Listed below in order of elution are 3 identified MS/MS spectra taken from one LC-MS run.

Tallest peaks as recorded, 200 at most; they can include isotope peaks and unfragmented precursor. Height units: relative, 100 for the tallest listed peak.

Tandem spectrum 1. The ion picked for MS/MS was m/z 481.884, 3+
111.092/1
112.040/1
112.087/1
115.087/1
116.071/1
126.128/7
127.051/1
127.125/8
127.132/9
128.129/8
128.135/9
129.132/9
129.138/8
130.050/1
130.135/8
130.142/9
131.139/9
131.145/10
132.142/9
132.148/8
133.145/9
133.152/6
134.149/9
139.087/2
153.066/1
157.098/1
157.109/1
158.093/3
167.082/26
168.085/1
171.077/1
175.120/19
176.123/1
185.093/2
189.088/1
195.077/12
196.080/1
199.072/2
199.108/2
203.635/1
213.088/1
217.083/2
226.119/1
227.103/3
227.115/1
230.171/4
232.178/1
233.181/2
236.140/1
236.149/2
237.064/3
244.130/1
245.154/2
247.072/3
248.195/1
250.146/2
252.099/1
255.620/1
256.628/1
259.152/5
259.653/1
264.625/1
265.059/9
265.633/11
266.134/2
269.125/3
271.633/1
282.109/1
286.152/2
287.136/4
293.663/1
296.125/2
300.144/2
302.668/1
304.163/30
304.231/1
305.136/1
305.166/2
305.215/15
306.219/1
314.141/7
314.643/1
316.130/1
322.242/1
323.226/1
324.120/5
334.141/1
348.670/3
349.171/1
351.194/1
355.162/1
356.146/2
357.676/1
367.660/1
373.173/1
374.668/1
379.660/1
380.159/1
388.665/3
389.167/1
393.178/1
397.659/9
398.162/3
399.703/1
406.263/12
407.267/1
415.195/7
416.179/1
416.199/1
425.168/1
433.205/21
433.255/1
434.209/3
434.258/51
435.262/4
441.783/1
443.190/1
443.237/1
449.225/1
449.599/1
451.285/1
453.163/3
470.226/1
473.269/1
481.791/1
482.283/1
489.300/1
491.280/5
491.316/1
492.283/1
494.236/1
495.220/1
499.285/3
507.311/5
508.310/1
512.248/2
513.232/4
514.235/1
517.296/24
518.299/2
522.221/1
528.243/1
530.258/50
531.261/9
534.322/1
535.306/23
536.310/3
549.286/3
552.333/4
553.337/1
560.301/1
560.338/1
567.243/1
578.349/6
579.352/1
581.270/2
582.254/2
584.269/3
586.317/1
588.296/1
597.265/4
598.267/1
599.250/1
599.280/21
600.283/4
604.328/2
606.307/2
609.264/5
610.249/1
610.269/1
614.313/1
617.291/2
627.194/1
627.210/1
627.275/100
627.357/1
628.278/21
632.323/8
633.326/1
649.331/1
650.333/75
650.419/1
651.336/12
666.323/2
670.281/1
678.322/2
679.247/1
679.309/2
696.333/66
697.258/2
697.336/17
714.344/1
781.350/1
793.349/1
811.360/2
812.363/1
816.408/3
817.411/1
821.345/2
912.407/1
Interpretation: [+304.2071]-ETDPS[+79.9663]PEER (confident, 99%)
Modified residues: a TMTpro tag on the N-terminus and phosphorylation on S5 | Organism: Mus musculus | Measured neutral mass: 1442.630 Da | Order not shown by the fragments: none
Peaks accounted for:
  112.09 Imm-R-NH3
  126.13 reporter ion
  127.13 reporter ion
  127.13 reporter ion
  128.13 reporter ion
  128.14 reporter ion
  129.13 reporter ion
  129.14 reporter ion
  130.14 reporter ion
  130.14 reporter ion
  131.14 reporter ion
  131.15 reporter ion
  132.14 reporter ion
  132.15 reporter ion
  133.15 reporter ion
  133.15 reporter ion
  134.15 reporter ion
  157.11 y1-H2O
  158.09 y1-NH3
  175.12 y1
  176.12 y1 M+1
  185.09 int. DP-CO
  189.09 int. TD-CO
  199.07 int. TD-H2O
  199.11 int. PE-CO
  213.09 int. DP
  217.08 int. TD
  227.10 int. PE
  237.06 int. PS[+79.9663]-CO
  256.63 y4-H2O++
  265.06 int. PS[+79.9663]
  265.63 y4++
  266.13 y4++ M+1
  286.15 y2-H2O
  287.14 y2-NH3
  300.14 y5-H3PO4++
  304.16 y2
  305.17 y2 M+1
  305.22 intact tag
  306.22 intact tag M+1
  348.67 y6-H3PO4++
  349.17 y6-H3PO4++ M+1
  356.15 int. PEE
  397.66 y6++
  398.16 y6++ M+1
  406.26 a1
  407.27 a1 M+1
  415.20 y3-H2O
  416.18 y3-NH3
  416.20 y3-H2O M+1
  433.21 y3
  434.21 y3 M+1
  434.26 b1
  435.26 b1 M+1
  449.23 parent-H3PO4+++
  507.31 a2
  508.31 a2 M+1
  512.25 y4-H2O
  513.23 y4-NH3
  514.24 y4-NH3 M+1
  517.30 b2-H2O
  518.30 b2-H2O M+1
  530.26 y4
  531.26 y4 M+1
  535.31 b2
  536.31 b2 M+1
  599.28 y5-H3PO4
  600.28 y5-H3PO4 M+1
  632.32 b3-H2O
  633.33 b3-H2O M+1
  650.33 b3
  651.34 b3 M+1
  679.25 y5-H2O
  696.33 y6-H3PO4
  697.26 y5
  697.34 y6-H3PO4 M+1
  811.36 y7-H3PO4
  812.36 y7-H3PO4 M+1
  816.41 b5-H3PO4
  817.41 b5-H3PO4 M+1
  912.41 y8-H3PO4

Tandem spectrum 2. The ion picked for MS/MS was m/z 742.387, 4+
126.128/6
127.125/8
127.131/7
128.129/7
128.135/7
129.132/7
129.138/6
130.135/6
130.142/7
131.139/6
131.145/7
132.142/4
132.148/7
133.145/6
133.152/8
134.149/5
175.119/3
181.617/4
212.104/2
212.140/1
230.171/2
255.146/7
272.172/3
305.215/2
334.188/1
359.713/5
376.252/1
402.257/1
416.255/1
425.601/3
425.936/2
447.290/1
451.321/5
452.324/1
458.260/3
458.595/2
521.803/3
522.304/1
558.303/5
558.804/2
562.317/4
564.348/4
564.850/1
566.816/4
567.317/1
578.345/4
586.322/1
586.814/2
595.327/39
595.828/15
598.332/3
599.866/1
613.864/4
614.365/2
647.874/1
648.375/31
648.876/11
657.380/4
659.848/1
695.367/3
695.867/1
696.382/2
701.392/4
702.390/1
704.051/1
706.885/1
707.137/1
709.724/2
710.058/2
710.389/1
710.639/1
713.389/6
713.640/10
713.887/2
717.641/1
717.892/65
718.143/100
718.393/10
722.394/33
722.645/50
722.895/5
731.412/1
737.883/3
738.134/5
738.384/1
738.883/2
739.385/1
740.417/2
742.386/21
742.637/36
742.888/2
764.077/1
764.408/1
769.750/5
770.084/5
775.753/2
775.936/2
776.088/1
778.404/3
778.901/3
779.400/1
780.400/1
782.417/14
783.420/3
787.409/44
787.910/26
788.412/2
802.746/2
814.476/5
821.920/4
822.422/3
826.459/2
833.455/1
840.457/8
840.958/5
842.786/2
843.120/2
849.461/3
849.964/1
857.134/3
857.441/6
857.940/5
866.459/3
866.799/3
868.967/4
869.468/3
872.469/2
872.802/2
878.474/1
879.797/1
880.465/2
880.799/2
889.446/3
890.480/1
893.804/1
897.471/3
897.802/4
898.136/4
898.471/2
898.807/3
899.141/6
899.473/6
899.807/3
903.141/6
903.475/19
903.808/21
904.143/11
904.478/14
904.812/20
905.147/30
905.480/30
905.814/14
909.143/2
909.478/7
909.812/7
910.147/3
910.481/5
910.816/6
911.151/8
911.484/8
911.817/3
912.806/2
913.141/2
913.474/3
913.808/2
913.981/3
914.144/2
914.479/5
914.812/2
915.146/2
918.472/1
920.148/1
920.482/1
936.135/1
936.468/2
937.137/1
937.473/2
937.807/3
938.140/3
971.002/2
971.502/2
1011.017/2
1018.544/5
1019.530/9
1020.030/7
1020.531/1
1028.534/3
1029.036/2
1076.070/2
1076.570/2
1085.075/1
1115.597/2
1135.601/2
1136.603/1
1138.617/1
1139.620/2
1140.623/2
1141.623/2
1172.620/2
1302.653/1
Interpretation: [+304.2071]-AADRLPNLAS[+79.9663]PSAEGPPRPSPGTAPR (confident, 98%)
Modified residues: a TMTpro tag on the N-terminus and phosphorylation on S10 | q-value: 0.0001 | Organism: Mus musculus | Measured neutral mass: 2965.519 Da | Order not shown by the fragments: P6-N7, P11-S12, P16-R18, P19-S20, P21-A24
Peaks accounted for:
  126.13 reporter ion
  127.13 reporter ion
  127.13 reporter ion
  128.13 reporter ion
  128.14 reporter ion
  129.13 reporter ion
  129.14 reporter ion
  130.14 reporter ion
  130.14 reporter ion
  131.14 reporter ion
  131.15 reporter ion
  132.14 reporter ion
  132.15 reporter ion
  133.15 reporter ion
  133.15 reporter ion
  134.15 reporter ion
  175.12 y1
  212.10 int. PN
  255.15 y2-NH3
  272.17 y2
  305.22 intact tag
  359.71 b4++
  376.25 b1
  416.26 b5++
  447.29 b2
  521.80 b7++
  522.30 b7++ M+1
  558.30 y11-NH3++
  558.80 y11-NH3++ M+1
  562.32 b3
  566.82 y11++
  567.32 y11++ M+1
  578.35 b8++
  586.32 y12-H2O++
  586.81 y12-NH3++
  595.33 y12++
  595.83 y12++ M+1
  598.33 y6
  613.86 b9++
  614.37 b9++ M+1
  648.38 b10-H3PO4++
  648.88 b10-H3PO4++ M+1
  659.85 y13++
  695.37 y14++
  695.87 y14++ M+1
  701.39 b4-NH3
  702.39 b4-NH3 M+1
  717.89 parent-H3PO4++++
  718.14 parent-H3PO4++++ M+1
  718.39 parent-H3PO4++++ M+2
  737.88 parent-H2O++++
  738.13 parent-NH3++++
  738.38 parent-NH3++++ M+1
  740.42 b12-H3PO4++
  742.39 parent++++
  742.64 parent++++ M+1
  742.89 parent++++ M+2
  775.94 b13-H3PO4++
  778.40 y16-H2O++
  778.90 y16-H2O++ M+1
  779.40 y16-H2O++ M+2
  780.40 b12-H2O++
  782.42 y8
  783.42 y8 M+1
  787.41 y16++
  787.91 y16++ M+1
  788.41 y16++ M+2
  814.48 b5-NH3
  821.92 y17-H3PO4++
  822.42 y17-H3PO4++ M+1
  840.46 b14-H3PO4++
  840.96 b14-H3PO4++ M+1
  857.44 y18-H3PO4++
  857.94 y18-H3PO4++ M+1
  868.97 b15-H3PO4++
  869.47 b15-H3PO4++ M+1
  889.45 b14++
  971.00 y20-H3PO4++
  971.50 y20-H3PO4++ M+1
  1018.54 y10-NH3
  1019.53 y21-H3PO4++
  1020.03 y21-H3PO4++ M+1
  1020.53 y21-H3PO4++ M+2
  1076.07 y22-H3PO4++
  1076.57 y22-H3PO4++ M+1
  1115.60 y11-NH3
  1172.62 y12-NH3

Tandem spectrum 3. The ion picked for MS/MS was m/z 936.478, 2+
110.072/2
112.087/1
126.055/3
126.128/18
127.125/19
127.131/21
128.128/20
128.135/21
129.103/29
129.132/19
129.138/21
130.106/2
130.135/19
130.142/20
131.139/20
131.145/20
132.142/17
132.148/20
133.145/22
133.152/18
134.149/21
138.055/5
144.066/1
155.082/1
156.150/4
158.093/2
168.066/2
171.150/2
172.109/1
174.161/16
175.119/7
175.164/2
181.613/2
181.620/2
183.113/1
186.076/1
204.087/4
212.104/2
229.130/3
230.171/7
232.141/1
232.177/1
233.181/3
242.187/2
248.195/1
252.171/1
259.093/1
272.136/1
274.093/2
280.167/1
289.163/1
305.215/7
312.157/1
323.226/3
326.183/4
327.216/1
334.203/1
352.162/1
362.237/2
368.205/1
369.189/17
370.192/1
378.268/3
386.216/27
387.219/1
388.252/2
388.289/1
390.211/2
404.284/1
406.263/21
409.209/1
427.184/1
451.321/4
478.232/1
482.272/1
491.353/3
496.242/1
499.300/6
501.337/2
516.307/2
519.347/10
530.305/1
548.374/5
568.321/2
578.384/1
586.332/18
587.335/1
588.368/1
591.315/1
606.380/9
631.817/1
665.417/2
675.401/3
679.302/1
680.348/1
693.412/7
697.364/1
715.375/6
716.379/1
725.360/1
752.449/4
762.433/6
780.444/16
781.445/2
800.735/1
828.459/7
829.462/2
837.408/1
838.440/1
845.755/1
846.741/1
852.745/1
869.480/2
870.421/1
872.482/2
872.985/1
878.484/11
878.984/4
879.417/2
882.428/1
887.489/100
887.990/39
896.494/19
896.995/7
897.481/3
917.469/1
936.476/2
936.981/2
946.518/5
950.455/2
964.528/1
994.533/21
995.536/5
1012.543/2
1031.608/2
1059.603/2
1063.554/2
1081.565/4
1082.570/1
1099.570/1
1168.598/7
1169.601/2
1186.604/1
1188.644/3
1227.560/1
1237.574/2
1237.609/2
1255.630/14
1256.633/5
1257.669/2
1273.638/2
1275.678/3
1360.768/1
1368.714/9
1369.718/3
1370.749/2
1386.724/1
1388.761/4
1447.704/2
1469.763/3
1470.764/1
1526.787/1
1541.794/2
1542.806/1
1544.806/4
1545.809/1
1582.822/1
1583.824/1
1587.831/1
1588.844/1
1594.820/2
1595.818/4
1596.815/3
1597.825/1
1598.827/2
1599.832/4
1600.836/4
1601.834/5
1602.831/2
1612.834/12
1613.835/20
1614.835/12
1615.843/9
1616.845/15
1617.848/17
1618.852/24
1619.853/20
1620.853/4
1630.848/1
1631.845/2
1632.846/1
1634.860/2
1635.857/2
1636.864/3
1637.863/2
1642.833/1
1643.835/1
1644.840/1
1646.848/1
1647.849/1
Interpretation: [+304.2071]-TISSSPS[+79.9663]IESLPGGR (fairly confident, 95%) or [+304.2071]-TISSS[+79.9663]PSIESLPGGR (doubtful, 5%)
Modified residues: a TMTpro tag on the N-terminus and phosphorylation on S7 | Organism: Mus musculus | Measured neutral mass: 1870.941 Da | Order not shown by the fragments: P6-S7
Peaks accounted for, taking the likeliest candidate:
  112.09 Imm-R-NH3
  126.13 reporter ion
  127.13 reporter ion
  127.13 reporter ion
  128.13 reporter ion
  128.14 reporter ion
  129.13 reporter ion
  129.14 reporter ion
  130.14 reporter ion
  130.14 reporter ion
  131.14 reporter ion
  131.15 reporter ion
  132.14 reporter ion
  132.15 reporter ion
  133.15 reporter ion
  133.15 reporter ion
  134.15 reporter ion
  155.08 int. PG
  158.09 y1-NH3
  175.12 y1
  212.10 int. PGG
  232.14 y2
  272.14 y3-NH3
  289.16 y3
  305.22 intact tag
  368.21 y4-H2O
  369.19 y4-NH3
  370.19 y4-NH3 M+1
  378.27 a1
  386.22 y4
  387.22 y4 M+1
  406.26 b1
  482.27 y5-NH3
  491.35 a2
  499.30 y5
  501.34 b2-H2O
  519.35 b2
  568.32 y6-H2O
  578.38 a3
  586.33 y6
  587.34 y6 M+1
  588.37 b3-H2O
  606.38 b3
  665.42 a4
  675.40 b4-H2O
  693.41 b4
  697.36 y7-H2O
  715.38 y7
  716.38 y7 M+1
  752.45 a5
  762.43 b5-H2O
  780.44 b5
  781.45 b5 M+1
  828.46 y8
  829.46 y8 M+1
  887.49 parent-H3PO4++
  887.99 parent-H3PO4++ M+1
  897.48 y9-H3PO4
  936.48 parent++
  936.98 parent++ M+1
  946.52 b7-H3PO4
  994.53 y10-H3PO4
  995.54 y10-H3PO4 M+1
  1059.60 b8-H3PO4
  1081.57 y11-H3PO4
  1082.57 y11-H3PO4 M+1
  1168.60 y12-H3PO4
  1169.60 y12-H3PO4 M+1
  1188.64 b9-H3PO4
  1255.63 y13-H3PO4
  1256.63 y13-H3PO4 M+1
  1275.68 b10-H3PO4
  1368.71 y14-H3PO4
  1369.72 y14-H3PO4 M+1
  1388.76 b11-H3PO4

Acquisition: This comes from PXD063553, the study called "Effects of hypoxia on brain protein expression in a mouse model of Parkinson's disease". The sample derives from Mus musculus. Substantia nigra lysed in urea/SDS EPPS buffer, reduced, alkylated, SP3 cleanup, Lys-C/trypsin digestion, TMTpro labelling and pooling; Fe-NTA phosphopeptide enrichment, flow-through for total proteome with basic reversed-phase fractionation; Orbitrap Fusion Lumos/Eclipse LC-MS/MS. The sample: strain: C57BL/6J; material: substantia nigra; extract: phosphopeptide enrichment (Fe-NTA); method: TMTpro multiplex, Orbitrap LC-MS/MS; mixed conditions: alpha-synuclein monomer or preformed fibril injection, normoxia (21% oxygen) or hypoxia (11% oxygen). Proteolytic enzyme: trypsin. Fragmentation was done with HCD.